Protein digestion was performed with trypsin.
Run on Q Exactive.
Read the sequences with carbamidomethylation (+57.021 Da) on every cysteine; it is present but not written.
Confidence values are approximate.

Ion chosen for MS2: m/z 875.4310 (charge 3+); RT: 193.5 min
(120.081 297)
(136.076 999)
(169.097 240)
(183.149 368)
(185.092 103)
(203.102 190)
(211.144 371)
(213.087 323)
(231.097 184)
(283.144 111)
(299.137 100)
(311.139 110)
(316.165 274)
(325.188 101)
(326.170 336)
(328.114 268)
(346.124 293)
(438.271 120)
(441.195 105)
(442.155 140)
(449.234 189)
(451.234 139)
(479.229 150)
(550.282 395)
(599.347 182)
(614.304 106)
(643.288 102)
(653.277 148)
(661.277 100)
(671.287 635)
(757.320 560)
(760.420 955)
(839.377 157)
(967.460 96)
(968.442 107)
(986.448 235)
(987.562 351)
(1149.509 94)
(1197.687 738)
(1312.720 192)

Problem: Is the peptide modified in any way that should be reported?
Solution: No, none.

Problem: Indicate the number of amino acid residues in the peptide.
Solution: Length: 23 residues.

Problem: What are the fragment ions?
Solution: 449.234 (y4); 550.282 (y5); 760.420 (y7); 1197.687 (y11); 599.347 (y11^2); 1312.720 (y12); 231.097 (b2); 346.124 (b3); 671.287 (b6); 839.377 (b8); 986.448 (b9); 1149.509 (b10); 213.087 (b2-H2O); 328.114 (b3-H2O); 653.277 (b6-H2O); 968.442 (b9-H2O); 203.102 (a2); 643.288 (a6); 169.097 (internal-PA); 183.149 (internal-LP-CO); 211.144 (internal-LP); 283.144 (internal-FY-CO); 311.139 (internal-FY); 316.165 (internal-PAF); 325.188 (internal-INP); 326.170 (internal-PDL); 438.271 (internal-PLIN); 441.195 (internal-DPDL); 479.229 (internal-PAFY); 757.320 (internal-PAFYYD); 120.081 (Imm-F); 136.076 (Imm-Y)

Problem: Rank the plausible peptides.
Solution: TEDPDLPAFYYDPLINPITSTNK
Estimated probability: 0.99

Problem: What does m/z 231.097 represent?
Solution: For m/z 231.097, the assignment is b2: the first 2 residues (TE), charge 1+.

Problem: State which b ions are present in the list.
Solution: b2, b3, b6, b8, b9 and b10.

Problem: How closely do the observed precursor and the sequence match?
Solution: Theoretical m/z 875.4304; mass error +0.7 ppm.